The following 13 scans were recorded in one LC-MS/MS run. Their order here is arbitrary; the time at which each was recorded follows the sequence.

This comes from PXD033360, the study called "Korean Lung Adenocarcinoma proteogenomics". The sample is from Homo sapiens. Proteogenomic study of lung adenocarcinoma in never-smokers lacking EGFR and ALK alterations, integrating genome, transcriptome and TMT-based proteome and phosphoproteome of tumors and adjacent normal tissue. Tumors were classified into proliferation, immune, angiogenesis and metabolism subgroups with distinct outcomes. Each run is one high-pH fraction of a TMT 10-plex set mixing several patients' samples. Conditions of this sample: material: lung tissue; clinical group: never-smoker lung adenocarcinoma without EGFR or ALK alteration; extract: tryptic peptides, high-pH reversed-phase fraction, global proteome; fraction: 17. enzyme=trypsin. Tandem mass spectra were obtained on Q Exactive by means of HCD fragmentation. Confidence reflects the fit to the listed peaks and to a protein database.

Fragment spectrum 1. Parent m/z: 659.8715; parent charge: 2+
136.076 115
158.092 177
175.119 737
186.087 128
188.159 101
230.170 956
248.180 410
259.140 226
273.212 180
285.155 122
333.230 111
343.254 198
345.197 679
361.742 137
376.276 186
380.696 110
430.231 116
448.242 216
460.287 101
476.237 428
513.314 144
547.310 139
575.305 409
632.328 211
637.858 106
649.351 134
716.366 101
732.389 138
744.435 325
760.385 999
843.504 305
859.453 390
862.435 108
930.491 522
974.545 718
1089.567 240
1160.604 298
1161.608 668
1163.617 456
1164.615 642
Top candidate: [TMT6plex]-DMVGQVAITR (confidence 99%)
Ions assigned: 158.092: y1-NH3; 175.119: y1; 186.087: internal GQ; 230.170: cleaved tag; 259.140: y2-NH3; 285.155: internal VGQ; 345.197: b1; 448.242: a2; 460.287: y4; 476.237: b2; 547.310: a3; 575.305: b3; 632.328: b4; 732.389: a5; 744.435: y7; 760.385: b5; 843.504: y8; 859.453: b6; 930.491: b7; 974.545: y9
Recorded at 127.0 min

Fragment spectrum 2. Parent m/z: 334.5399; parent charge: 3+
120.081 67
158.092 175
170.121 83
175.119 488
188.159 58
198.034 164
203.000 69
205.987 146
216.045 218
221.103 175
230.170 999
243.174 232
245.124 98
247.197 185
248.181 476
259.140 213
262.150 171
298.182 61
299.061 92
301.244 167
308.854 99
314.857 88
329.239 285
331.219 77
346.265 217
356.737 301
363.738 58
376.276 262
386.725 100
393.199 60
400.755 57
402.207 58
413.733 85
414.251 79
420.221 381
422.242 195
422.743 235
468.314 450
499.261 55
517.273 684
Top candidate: [TMT6plex]-VRPSASR (confidence 95%)
Ions assigned: 158.092: y1-NH3; 175.119: y1; 230.170: cleaved tag; 243.174: b2++; 245.124: y2-NH3; 259.140: y5++; 262.150: y2; 301.244: a1; 329.239: b1; 402.207: y4-H2O; 414.251: b6++; 420.221: y4; 468.314: b2-NH3; 499.261: y5-H2O; 517.273: y5
Recorded at 59.9 min

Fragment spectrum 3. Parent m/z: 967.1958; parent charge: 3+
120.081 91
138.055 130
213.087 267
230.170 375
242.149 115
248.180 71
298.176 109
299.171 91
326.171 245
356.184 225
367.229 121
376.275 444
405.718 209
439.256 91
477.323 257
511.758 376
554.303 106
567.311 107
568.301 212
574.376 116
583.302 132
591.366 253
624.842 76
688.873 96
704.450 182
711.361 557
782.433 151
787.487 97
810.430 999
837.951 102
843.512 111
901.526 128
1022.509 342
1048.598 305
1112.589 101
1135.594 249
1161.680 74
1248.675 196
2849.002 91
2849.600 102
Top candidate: [TMT6plex]-HSEQVPDILQLNAIFNM[Oxidation]LNTK[TMT6plex] (confidence 99%)
Ions assigned: 120.081: imm. F; 213.087: internal PD; 230.170: cleaved tag; 242.149: internal LQ; 299.171: internal LNA; 326.171: internal PDI; 356.184: b4++; 367.229: b1; 376.275: y1; 405.718: b5++; 439.256: internal PDIL; 477.323: y2; 511.758: b7++; 567.311: internal PDILQ; 568.301: b8++; 583.302: b3; 591.366: y3; 624.842: b9++; 688.873: b10++; 704.450: y4; 711.361: b4; 782.433: a5; 787.487: y5-CH4SO; 810.430: b5; 837.951: b13++; 901.526: y6-CH4SO; 1022.509: b7; 1048.598: y7-CH4SO; 1112.589: y7; 1135.594: b8; 1161.680: y8-CH4SO; 1248.675: b9
Recorded at 173.8 min

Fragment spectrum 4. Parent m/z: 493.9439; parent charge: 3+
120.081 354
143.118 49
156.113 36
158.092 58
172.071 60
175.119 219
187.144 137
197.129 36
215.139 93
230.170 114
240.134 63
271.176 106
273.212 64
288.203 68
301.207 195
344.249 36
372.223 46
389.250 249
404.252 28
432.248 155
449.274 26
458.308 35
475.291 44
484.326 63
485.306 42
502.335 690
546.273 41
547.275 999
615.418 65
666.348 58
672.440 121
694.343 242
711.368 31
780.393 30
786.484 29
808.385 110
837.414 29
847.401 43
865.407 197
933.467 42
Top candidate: [TMT6plex]-AMDFNGILTIR (confidence 99%)
Ions assigned: 120.081: imm. F; 158.092: y1-NH3; 172.071: internal NG; 175.119: y1; 187.144: internal LT-CO; 197.129: internal LT-H2O; 215.139: internal LT; 230.170: cleaved tag; 271.176: y2-NH3; 273.212: a1; 288.203: y2; 301.207: b1; 372.223: y3-NH3; 389.250: y3; 404.252: a2; 432.248: b2; 484.326: y4-H2O; 485.306: y4-NH3; 502.335: y4; 547.275: b3; 615.418: y5; 666.348: a4; 672.440: y6; 694.343: b4; 780.393: a5; 786.484: y7; 808.385: b5; 837.414: a6; 847.401: b6-H2O; 865.407: b6
Recorded at 166.7 min

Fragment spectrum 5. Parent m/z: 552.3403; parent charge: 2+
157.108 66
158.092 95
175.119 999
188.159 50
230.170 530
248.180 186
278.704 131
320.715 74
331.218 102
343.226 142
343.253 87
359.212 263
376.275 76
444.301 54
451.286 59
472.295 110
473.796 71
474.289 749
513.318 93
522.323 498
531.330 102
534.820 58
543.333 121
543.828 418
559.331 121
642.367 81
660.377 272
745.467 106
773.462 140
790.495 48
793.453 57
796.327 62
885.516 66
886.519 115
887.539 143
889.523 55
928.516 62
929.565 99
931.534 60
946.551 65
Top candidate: [TMT6plex]-ELSTLRR (confidence 98%)
Ions assigned: 157.108: y1-H2O; 158.092: y1-NH3; 175.119: y1; 230.170: cleaved tag; 331.218: y2; 359.212: b1; 444.301: y3; 472.295: b2; 531.330: a3; 543.333: parent-H2O++; 543.828: parent-NH3++; 559.331: b3; 642.367: b4-H2O; 660.377: b4; 745.467: y6; 773.462: b5; 929.565: b6
Recorded at 90.8 min

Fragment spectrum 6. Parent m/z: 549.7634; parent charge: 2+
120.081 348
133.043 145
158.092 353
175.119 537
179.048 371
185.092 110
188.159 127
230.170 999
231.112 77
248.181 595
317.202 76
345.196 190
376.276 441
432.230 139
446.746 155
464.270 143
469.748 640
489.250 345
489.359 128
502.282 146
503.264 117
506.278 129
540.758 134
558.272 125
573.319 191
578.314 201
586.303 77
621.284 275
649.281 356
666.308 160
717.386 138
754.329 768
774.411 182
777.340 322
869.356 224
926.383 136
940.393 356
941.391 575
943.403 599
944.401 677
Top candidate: [TMT6plex]-DSGC[Carbamidomethyl]QFR (confidence 98%)
Ions assigned: 120.081: imm. F; 133.043: imm. C(cam); 158.092: y1-NH3; 175.119: y1; 230.170: cleaved tag; 317.202: a1; 345.196: b1; 432.230: b2; 489.250: b3; 540.758: parent-H2O++; 621.284: a4; 649.281: b4; 754.329: y6; 777.340: b5
Recorded at 86.1 min

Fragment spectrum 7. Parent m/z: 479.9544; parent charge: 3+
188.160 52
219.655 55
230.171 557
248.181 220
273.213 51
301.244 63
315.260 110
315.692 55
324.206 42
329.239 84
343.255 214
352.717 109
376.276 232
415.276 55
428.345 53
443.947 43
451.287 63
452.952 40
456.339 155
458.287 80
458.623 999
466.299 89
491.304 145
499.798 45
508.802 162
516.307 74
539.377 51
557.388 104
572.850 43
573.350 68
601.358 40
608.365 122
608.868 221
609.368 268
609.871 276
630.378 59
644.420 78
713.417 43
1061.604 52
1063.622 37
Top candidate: [TMT6plex]-LITSM[Oxidation]RDK[TMT6plex] (confidence 99%)
Ions assigned: 230.171: cleaved tag; 315.260: a1; 315.692: y3-NH3++; 324.206: y3++; 343.255: b1; 376.276: y1; 428.345: a2; 456.339: b2; 458.623: parent-CH4SO+++; 491.304: y2; 539.377: b3-H2O; 557.388: b3; 630.378: y3-NH3; 644.420: b4
Recorded at 98.8 min

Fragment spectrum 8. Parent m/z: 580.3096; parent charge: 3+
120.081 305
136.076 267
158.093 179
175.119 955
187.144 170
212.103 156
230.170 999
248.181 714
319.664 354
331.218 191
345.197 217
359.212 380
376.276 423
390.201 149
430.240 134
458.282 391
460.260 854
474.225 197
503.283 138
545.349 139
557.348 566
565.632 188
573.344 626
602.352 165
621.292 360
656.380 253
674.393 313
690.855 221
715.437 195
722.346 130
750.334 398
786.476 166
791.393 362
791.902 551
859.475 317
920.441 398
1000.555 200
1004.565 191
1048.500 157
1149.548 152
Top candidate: [TMT6plex]-ETLTQGLEFC[Carbamidomethyl]RR (confidence 99%)
Ions assigned: 120.081: imm. F; 158.093: y1-NH3; 175.119: y1; 230.170: cleaved tag; 319.664: y4++; 331.218: y2; 359.212: b1; 390.201: internal LEF; 460.260: b2; 474.225: y3-NH3; 545.349: a3; 573.344: b3; 621.292: y4-NH3; 656.380: b4-H2O; 674.393: b4; 690.855: y11++; 750.334: y5-NH3; 859.475: b6; 920.441: y7-NH3; 1048.500: y8-NH3; 1149.548: y9-NH3
Recorded at 129.1 min

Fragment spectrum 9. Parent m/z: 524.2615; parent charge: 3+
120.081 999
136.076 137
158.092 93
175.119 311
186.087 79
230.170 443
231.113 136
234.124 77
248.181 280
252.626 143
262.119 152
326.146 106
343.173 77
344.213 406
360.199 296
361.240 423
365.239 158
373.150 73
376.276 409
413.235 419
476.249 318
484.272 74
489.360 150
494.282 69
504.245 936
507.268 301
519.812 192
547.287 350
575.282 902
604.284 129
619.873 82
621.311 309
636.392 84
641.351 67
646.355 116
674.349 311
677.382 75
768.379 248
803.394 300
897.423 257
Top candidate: [TMT6plex]-NC[Carbamidomethyl]AVEFNFGQR (confidence 99%)
Ions assigned: 120.081: imm. F; 158.092: y1-NH3; 175.119: y1; 186.087: internal GQ; 230.170: cleaved tag; 234.124: internal FN-CO; 262.119: internal FN; 343.173: y3-NH3; 344.213: b1; 360.199: y3; 476.249: a2; 504.245: b2; 507.268: y4; 547.287: a3; 575.282: b3; 604.284: y5-NH3; 621.311: y5; 646.355: a4; 674.349: b4; 768.379: y6; 803.394: b5; 897.423: y7
Recorded at 140.2 min

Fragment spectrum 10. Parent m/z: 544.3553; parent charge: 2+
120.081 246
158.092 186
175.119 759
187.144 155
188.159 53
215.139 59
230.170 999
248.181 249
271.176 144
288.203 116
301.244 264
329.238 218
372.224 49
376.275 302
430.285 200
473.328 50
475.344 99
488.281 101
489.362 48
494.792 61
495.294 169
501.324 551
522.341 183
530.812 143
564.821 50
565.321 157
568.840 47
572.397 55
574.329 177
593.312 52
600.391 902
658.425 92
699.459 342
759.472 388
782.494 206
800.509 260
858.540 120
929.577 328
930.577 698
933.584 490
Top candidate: [TMT6plex]-VTAVVTLR (confidence 99%)
Ions assigned: 158.092: y1-NH3; 175.119: y1; 187.144: internal TL-CO; 215.139: internal TL; 230.170: cleaved tag; 271.176: y2-NH3; 288.203: y2; 301.244: a1; 329.238: b1; 372.224: y3-NH3; 430.285: b2; 473.328: a3; 501.324: b3; 572.397: a4; 600.391: b4; 658.425: y6; 699.459: b5; 759.472: y7; 782.494: b6-H2O; 800.509: b6
Recorded at 133.2 min

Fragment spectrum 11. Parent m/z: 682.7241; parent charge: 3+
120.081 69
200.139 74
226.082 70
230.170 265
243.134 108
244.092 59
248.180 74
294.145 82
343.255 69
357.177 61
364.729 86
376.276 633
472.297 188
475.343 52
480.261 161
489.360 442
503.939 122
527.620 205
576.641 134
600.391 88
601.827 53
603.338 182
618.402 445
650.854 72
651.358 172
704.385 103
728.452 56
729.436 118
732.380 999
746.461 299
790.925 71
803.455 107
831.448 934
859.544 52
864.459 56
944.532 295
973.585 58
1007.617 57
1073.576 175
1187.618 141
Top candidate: [TMT6plex]-LEMEVLENLQELK[TMT6plex] (confidence 99%)
Ions assigned: 226.082: internal EN-H2O; 230.170: cleaved tag; 243.134: internal LE; 244.092: internal EN; 343.255: b1; 357.177: internal LEN; 364.729: y4-H2O++; 376.276: y1; 472.297: b2; 489.360: y2; 600.391: y3-H2O; 603.338: b3; 618.402: y3; 704.385: a4; 728.452: y4-H2O; 729.436: y4-NH3; 732.380: b4; 746.461: y4; 803.455: a5; 831.448: b5; 859.544: y5; 944.532: b6; 973.585: y6; 1073.576: b7; 1187.618: b8
Recorded at 178.2 min

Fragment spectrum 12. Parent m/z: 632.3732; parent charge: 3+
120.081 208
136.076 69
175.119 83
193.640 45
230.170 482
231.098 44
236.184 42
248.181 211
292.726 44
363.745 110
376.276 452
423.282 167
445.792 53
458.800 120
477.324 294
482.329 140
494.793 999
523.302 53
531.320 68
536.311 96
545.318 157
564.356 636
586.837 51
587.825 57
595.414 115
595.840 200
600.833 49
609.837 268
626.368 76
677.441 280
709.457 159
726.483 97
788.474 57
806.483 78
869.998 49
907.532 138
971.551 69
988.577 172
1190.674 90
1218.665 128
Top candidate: [TMT6plex]-RLLNFDTELSTK[TMT6plex] (confidence 99%)
Ions assigned: 120.081: imm. F; 193.640: b1++; 230.170: cleaved tag; 231.098: internal TE; 363.745: b4++; 376.276: y1; 477.324: y2; 482.329: b2-NH3; 494.793: b6++; 536.311: b7-H2O++; 545.318: b7++; 564.356: y3; 595.414: b3-NH3; 600.833: b8-H2O++; 609.837: b8++; 626.368: parent-H2O+++; 677.441: y4; 709.457: b4-NH3; 726.483: b4; 788.474: y5-H2O; 806.483: y5; 907.532: y6; 971.551: b6-NH3; 988.577: b6; 1190.674: a8; 1218.665: b8
Recorded at 147.0 min

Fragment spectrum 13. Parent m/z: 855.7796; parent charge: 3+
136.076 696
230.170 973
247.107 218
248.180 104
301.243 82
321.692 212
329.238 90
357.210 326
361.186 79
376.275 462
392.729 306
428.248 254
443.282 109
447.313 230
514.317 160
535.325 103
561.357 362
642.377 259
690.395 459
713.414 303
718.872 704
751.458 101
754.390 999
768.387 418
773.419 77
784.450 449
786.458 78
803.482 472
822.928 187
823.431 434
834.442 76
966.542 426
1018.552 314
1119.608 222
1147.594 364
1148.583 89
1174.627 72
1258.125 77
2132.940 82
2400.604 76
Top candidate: [TMT6plex]-VNAQAAAYEYM[Oxidation]AAYIENAK[TMT6plex] (confidence 90%)
Ions assigned: 136.076: imm. Y; 230.170: cleaved tag; 301.243: a1; 329.238: b1; 376.275: y1; 443.282: b2; 447.313: y2; 514.317: b3; 561.357: y3; 642.377: b4; 690.395: y4; 713.414: b5; 784.450: b6; 786.458: y5-NH3; 803.482: y5; 834.442: parent-CH4SO+++; 966.542: y6; 1018.552: b8; 1147.594: b9
Recorded at 137.3 min